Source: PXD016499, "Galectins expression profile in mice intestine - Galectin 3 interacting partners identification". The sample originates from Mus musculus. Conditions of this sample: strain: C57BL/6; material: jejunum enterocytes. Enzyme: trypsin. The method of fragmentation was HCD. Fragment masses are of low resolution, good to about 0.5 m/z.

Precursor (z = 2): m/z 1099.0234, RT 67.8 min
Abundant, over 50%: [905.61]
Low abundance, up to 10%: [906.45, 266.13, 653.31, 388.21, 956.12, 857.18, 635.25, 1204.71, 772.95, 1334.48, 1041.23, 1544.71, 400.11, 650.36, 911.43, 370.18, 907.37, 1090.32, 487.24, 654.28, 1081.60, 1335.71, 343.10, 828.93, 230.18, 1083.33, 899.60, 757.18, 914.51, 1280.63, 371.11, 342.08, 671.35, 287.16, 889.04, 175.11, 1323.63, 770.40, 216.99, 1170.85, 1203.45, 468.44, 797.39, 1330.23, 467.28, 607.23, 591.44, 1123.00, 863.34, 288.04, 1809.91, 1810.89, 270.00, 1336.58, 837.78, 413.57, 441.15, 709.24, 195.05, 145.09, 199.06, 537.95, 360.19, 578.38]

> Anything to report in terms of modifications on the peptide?
No, nothing to report.

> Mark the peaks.
y1	175.11
y3	400.11
y4	487.24
y5	650.36
y6	797.39
y7	911.43
y10	1334.48
y12	1544.71
y12^2+	772.95
y14^2+	857.18
y15^2+	905.61
y16^2+	956.12
b4	388.21
b7	653.31
b4-18	370.18
b7-18	635.25
b7 isotope	654.28

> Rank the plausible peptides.
TGQTPPAPIMYENFYSPQR, 0.99

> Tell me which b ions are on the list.
b4 and b7.

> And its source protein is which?
Proline-serine-threonine phosphatase-interacting protein 2 (Pstpip2, Q99M15), residues 274 to 292.